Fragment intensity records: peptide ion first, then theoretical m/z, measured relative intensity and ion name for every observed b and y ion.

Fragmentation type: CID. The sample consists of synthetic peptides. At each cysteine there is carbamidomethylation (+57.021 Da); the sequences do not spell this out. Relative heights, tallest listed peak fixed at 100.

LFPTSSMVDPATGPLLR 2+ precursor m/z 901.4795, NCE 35
• ion 261.160: 1 b2+
• ion 288.203: 3 y2+
• ion 358.213: 1 b3+
• ion 401.287: 1 y3+
• ion 459.260: 2 b4+
• ion 470.267: 2 y9++
• ion 498.340: 5 y4+
• ion 546.292: 2 b5+
• ion 555.361: 10 y5+
• ion 585.321: 4 y11++
• ion 633.324: 3 b6+
• ion 656.409: 9 y6+
• ion 672.353: 4 y13++
• ion 727.446: 6 y7+
• ion 764.365: 8 b7+
• ion 771.403: 100 y15++
• ion 824.499: 33 y8+
• ion 844.937: 12 y16++
• ion 863.433: 11 b8+
• ion 939.526: 23 y9+
• ion 978.460: 12 b9+
• ion 1038.594: 16 y10+
• ion 1075.513: 1 b10+
• ion 1146.550: 6 b11+
• ion 1169.635: 6 y11+
• ion 1247.598: 5 b12+
• ion 1256.667: 6 y12+
• ion 1304.619: 1 b13+
• ion 1343.699: 4 y13+
• ion 1401.672: 1 b14+
• ion 1444.746: 2 y14+
• ion 1514.756: 3 b15+
• ion 1541.799: 3 y15+
• ion 1627.840: 4 b16+

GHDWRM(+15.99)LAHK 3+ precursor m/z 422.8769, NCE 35
• ion 147.113: 6 y1+
• ion 178.108: 8 y3++
• ion 195.088: 25 b2+
• ion 284.172: 2 y2+
• ion 308.168: 2 y5++
• ion 310.115: 58 b3+
• ion 326.651: 3 b5++
• ion 355.209: 2 y3+
• ion 386.218: 4 y6++
• ion 400.169: 10 b6++
• ion 456.711: 3 b7++
• ion 468.293: 2 y4+
• ion 479.258: 100 y7++
• ion 492.229: 7 b8++
• ion 496.194: 8 b4+
• ion 536.771: 50 y8++
• ion 560.759: 58 b9++
• ion 605.301: 1 y9++
• ion 615.328: 1 y5+
• ion 652.295: 1 b5+
• ion 771.429: 1 y6+
• ion 799.330: 1 b6+
• ion 912.414: 1 b7+
• ion 983.452: 5 b8+

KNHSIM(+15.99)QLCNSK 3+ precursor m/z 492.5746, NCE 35
• ion 147.113: 2 y1+
• ion 234.122: 9 b4++
• ion 234.145: 9 y2+
• ion 243.145: 4 b2+
• ion 254.613: 2 y4++
• ion 290.664: 20 b5++
• ion 311.155: 7 y5++
• ion 348.188: 11 y3+
• ion 364.181: 40 b6++
• ion 375.184: 4 y6++
• ion 380.204: 20 b3+
• ion 428.211: 30 b7++
• ion 448.702: 85 y7++
• ion 467.236: 18 b4+
• ion 484.753: 36 b8++
• ion 505.244: 7 y8++
• ion 508.218: 100 y4+
• ion 548.760: 17 y9++
• ion 564.768: 7 b9++
• ion 580.320: 35 b5+
• ion 617.289: 19 y10++
• ion 621.302: 65 y5+
• ion 665.306: 29 b11++
• ion 674.311: 32 y11++
• ion 727.356: 5 b6+
• ion 749.361: 64 y6+
• ion 855.414: 2 b7+
• ion 896.396: 25 y7+
• ion 968.498: 1 b8+
• ion 1009.481: 1 y8+
• ion 1096.513: 1 y9+

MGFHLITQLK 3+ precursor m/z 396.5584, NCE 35
• ion 147.113: 1 y1+
• ion 189.069: 1 b2+
• ion 194.631: 1 y3++
• ion 237.102: 1 b4++
• ion 245.155: 1 y4++
• ion 260.197: 1 y2+
• ion 293.644: 1 b5++
• ion 301.697: 1 y5++
• ion 336.138: 3 b3+
• ion 350.186: 1 b6++
• ion 358.239: 2 y6++
• ion 388.255: 1 y3+
• ion 426.769: 3 y7++
• ion 464.739: 1 b8++
• ion 473.197: 2 b4+
• ion 489.303: 5 y4+
• ion 500.303: 7 y8++
• ion 521.281: 1 b9++
• ion 528.814: 100 y9++
• ion 586.281: 1 b5+
• ion 602.387: 3 y5+
• ion 699.365: 1 b6+
• ion 715.471: 1 y6+
• ion 800.412: 1 b7+
• ion 852.530: 1 y7+
• ion 928.471: 1 b8+

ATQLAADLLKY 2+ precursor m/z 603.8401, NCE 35
• ion 182.081: 1 y1+
• ion 361.708: 1 y6++
• ion 453.768: 1 y8++
• ion 556.309: 31 b6+
• ion 651.371: 14 y5+
• ion 722.408: 25 y6+
• ion 784.420: 17 b8+
• ion 793.445: 30 y7+
• ion 897.504: 100 b9+
• ion 906.529: 15 y8+
• ion 1025.599: 56 b10+
• ion 1034.588: 5 y9+
• ion 1135.636: 1 y10+

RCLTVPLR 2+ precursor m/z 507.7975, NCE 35
• ion 175.119: 62 y1+
• ion 266.139: 2 b4++
• ion 288.203: 5 y2+
• ion 293.190: 5 y5++
• ion 317.139: 7 b2+
• ion 364.200: 8 b6++
• ion 385.256: 35 y3+
• ion 429.747: 18 y7++
• ion 430.223: 18 b3+
• ion 484.324: 43 y4+
• ion 531.271: 12 b4+
• ion 585.372: 28 y5+
• ion 630.339: 93 b5+
• ion 698.456: 34 y6+
• ion 727.392: 7 b6+
• ion 840.476: 100 b7+
• ion 858.487: 53 y7+

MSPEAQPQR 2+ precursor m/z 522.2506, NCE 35
• ion 175.119: 1 y1+
• ion 219.080: 2 b2+
• ion 303.178: 1 y2+
• ion 316.133: 1 b3+
• ion 364.688: 1 y6++
• ion 400.230: 8 y3+
• ion 413.214: 100 y7++
• ion 445.175: 1 b4+
• ion 456.730: 3 y8++
• ion 516.212: 2 b5+
• ion 528.289: 1 y4+
• ion 599.326: 2 y5+
• ion 644.271: 6 b6+
• ion 728.369: 1 y6+
• ion 741.324: 1 b7+
• ion 825.421: 7 y7+
• ion 869.382: 1 b8+
• ion 912.453: 1 y8+

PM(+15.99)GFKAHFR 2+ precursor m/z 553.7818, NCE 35
• ion 175.119: 15 y1+
• ion 245.095: 23 b2+
• ion 289.144: 1 b5++
• ion 302.117: 6 b3+
• ion 322.187: 20 y2+
• ion 324.662: 1 b6++
• ion 329.693: 2 y5++
• ion 393.192: 3 b7++
• ion 403.227: 5 y6++
• ion 431.738: 39 y7++
• ion 449.185: 15 b4+
• ion 459.246: 37 y3+
• ion 466.726: 5 b8++
• ion 505.255: 55 y8++
• ion 530.283: 76 y4+
• ion 577.280: 9 b5+
• ion 648.317: 5 b6+
• ion 658.378: 40 y5+
• ion 785.376: 10 b7+
• ion 805.447: 17 y6+
• ion 862.468: 100 y7+
• ion 932.445: 28 b8+
• ion 1009.504: 4 y8+

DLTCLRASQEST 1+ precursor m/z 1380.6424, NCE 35
• ion 464.199: 1 y4+
• ion 490.197: 1 b4+
• ion 551.231: 1 y5+
• ion 603.281: 1 b5+
• ion 622.268: 1 y6+
• ion 759.382: 6 b6+
• ion 778.369: 1 y7+
• ion 830.419: 1 b7+
• ion 891.453: 4 y8+
• ion 917.451: 2 b8+
• ion 1045.510: 4 b9+
• ion 1051.484: 3 y9+
• ion 1152.531: 4 y10+
• ion 1174.552: 28 b10+
• ion 1261.584: 9 b11+
• ion 1265.615: 100 y11+

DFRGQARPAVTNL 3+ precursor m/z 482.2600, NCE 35
• ion 210.106: 1 b3++
• ion 246.145: 4 y2+
• ion 263.103: 1 b2+
• ion 347.193: 5 y3+
• ion 416.215: 15 b7++
• ion 419.204: 2 b3+
• ion 421.248: 1 y8++
• ion 446.261: 12 y4+
• ion 476.225: 20 b4+
• ion 500.260: 3 b9++
• ion 513.788: 1 y10++
• ion 549.794: 59 b10++
• ion 591.839: 8 y11++
• ion 600.318: 33 b11++
• ion 604.284: 9 b5+
• ion 614.351: 6 y6+
• ion 657.339: 100 b12++
• ion 665.373: 7 y12++
• ion 831.422: 1 b7+